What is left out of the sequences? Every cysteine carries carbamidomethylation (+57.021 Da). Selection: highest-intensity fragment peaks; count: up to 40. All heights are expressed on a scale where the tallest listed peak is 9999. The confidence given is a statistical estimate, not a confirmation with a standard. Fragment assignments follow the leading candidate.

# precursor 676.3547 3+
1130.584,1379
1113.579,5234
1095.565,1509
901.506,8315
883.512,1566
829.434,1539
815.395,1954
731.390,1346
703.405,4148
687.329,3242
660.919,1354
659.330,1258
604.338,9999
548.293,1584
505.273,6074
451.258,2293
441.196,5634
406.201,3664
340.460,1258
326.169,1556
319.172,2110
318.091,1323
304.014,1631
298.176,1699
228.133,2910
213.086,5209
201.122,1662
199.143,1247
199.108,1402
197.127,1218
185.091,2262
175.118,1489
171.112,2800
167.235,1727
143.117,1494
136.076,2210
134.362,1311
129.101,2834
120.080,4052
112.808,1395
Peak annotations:
120.080 → Imm-F
171.112 → internal-PT-CO
175.118 → y1
185.091 → internal-PD-CO
197.127 → internal-VP
199.108 → internal-PT
199.143 → internal-VV
201.122 → internal-TV
213.086 → internal-PD
228.133 → b2
298.176 → internal-PTV
319.172 → y3
326.169 → internal-PDL
406.201 → y4
441.196 → internal-PDLD
451.258 → y9++
505.273 → y5
548.293 → y11-H2O++
604.338 → y6
687.329 → internal-PDLDFV
703.405 → y7
815.395 → b7
883.512 → y9-H2O
901.506 → y9
1095.565 → y11-H2O
1113.579 → y11
Suggested sequence: LNPDLDFVPDPTVVVSGSR (very strong)
Modified residues: none
Chemical formula: C90H143N23O30
Mass error: +2.5 ppm
Share of listed intensity explained: 79%
Bonds covered: 10 of 18
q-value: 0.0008
Protein match: ADP/GDP-polyphosphate phosphotransferase (ppk2, A0A9E4U3L3)
Location: 269-287
Stretches of unproven order: L1-N2, P3-F7, P9-D10, P11-T12, G17-S18

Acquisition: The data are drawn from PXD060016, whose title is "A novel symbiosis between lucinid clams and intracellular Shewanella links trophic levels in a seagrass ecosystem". Recorded for this sample: organism: Loripes orbiculatus with symbionts (Candidatus Thiodiazotropha taylori, Shewanella sp.); material: gill tissue; setting: intertidal seagrass sediment. Proteins were cut into peptides with trypsin. Recorded with HCD fragmentation (instrument: Q Exactive HF).